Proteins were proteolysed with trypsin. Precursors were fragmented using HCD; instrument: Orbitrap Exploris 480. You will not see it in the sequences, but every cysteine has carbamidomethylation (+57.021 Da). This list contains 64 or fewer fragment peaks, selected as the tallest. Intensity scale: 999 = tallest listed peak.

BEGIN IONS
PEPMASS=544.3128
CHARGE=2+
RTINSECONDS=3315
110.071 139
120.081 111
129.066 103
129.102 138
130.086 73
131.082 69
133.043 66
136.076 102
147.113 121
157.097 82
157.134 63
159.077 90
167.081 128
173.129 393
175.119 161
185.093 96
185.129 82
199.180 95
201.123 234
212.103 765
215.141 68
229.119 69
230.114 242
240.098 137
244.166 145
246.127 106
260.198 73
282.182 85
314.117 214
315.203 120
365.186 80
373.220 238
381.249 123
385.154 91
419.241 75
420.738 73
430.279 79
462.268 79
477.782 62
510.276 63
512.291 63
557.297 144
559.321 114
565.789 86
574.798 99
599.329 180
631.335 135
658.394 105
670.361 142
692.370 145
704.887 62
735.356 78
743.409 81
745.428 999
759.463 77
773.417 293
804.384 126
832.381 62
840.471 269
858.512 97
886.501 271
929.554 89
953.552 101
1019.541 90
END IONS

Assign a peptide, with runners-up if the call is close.
  ASALPALVMSK [99%]

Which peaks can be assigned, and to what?
147.113 = y1 | 365.186 = y3 | 745.428 = y7 | 373.220 = y7^2 | 858.512 = y8 | 929.554 = y9 | 159.077 = b2 | 230.114 = b3 | 129.102 = y1-H2O | 130.086 = y1-NH3 | 559.321 = y5-H2O | 212.103 = b3-H2O | 131.082 = a2 | 282.182 = internal ALP | 381.249 = internal PALV | 512.291 = internal PALVM

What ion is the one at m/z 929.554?
m/z 929.554 represents y9, namely the last 9 residues (ALPALVMSK), charge 1+.

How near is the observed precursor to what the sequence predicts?
Referenced to the computed m/z of 544.3126, the error is +0.3 ppm.

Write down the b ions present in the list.
b2 and b3.

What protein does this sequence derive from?
Large ribosomal subunit protein uL4 (Rpl4, Q9D8E6), residues 130 to 140.